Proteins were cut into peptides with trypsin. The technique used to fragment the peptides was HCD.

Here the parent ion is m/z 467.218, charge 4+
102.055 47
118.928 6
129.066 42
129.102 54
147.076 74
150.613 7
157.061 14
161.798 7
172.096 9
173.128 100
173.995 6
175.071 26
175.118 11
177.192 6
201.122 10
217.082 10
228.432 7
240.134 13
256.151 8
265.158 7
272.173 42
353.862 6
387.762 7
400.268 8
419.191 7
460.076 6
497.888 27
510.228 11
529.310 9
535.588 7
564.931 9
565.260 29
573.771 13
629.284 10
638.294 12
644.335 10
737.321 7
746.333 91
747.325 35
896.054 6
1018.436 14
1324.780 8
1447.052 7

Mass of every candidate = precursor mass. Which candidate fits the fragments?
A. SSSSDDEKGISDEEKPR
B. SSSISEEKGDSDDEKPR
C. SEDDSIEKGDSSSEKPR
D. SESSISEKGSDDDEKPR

The answer is B. Matched b and y ion counts: 8 for A, 13 for B, 6 for C and 10 for D.

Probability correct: 0.90
Annotated peaks:
SI-CO internal: 173.128
y13++: 746.333
a2: 147.076
imm(E): 102.055
y2: 272.173
y10-NH3++: 565.260
y13+++: 497.888
b2: 175.071
y9: 1018.436
b2-H2O: 157.061
y10++: 573.771
y11++: 638.294
y1: 175.118
y11-H2O++: 629.284
y5: 644.335
SI internal: 201.122
SE internal: 217.082
y4: 529.310
y3: 400.268
y4-H2O++: 256.151
y4++: 265.158
y13-H2O++: 737.321
y14+++: 535.588